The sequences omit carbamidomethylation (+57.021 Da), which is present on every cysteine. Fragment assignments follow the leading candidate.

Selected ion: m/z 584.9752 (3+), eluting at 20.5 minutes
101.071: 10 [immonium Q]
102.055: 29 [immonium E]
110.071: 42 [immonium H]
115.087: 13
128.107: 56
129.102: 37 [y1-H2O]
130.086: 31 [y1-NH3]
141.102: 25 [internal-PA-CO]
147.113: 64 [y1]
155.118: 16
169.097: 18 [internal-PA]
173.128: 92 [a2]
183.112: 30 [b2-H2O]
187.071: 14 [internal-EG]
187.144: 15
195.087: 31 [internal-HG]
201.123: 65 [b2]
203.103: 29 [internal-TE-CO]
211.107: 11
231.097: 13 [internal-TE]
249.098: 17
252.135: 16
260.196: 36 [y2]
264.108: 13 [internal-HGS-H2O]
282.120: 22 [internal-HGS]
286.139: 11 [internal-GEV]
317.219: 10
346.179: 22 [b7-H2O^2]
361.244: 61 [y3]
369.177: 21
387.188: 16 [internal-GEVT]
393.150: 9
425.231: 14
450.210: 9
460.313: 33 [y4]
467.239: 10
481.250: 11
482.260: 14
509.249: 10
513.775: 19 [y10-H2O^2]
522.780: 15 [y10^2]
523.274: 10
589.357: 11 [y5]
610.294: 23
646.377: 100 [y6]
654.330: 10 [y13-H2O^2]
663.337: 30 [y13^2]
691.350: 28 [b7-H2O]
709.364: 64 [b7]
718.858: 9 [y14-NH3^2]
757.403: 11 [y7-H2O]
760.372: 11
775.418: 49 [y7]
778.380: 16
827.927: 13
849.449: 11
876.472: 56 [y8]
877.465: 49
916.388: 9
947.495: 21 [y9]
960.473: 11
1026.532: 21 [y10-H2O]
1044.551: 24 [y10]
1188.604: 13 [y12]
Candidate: VTVQHGSPATEGEVTLK
Est. probability: 99%
Modifications: none | Theoretical neutral mass: 1751.9054 Da | Error: -0.9 ppm | Bond coverage: 13 of 16 | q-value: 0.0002 | Taxon: Salmo salar | Order taken from the database: V1-T2, V3-Q4, G6-S7

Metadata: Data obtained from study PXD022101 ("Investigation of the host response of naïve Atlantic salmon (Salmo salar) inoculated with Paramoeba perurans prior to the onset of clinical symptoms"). The specimen is from Salmo salar. Sample conditions: material: blood serum. Protease: trypsin. MS/MS on Q Exactive, fragmentation by HCD.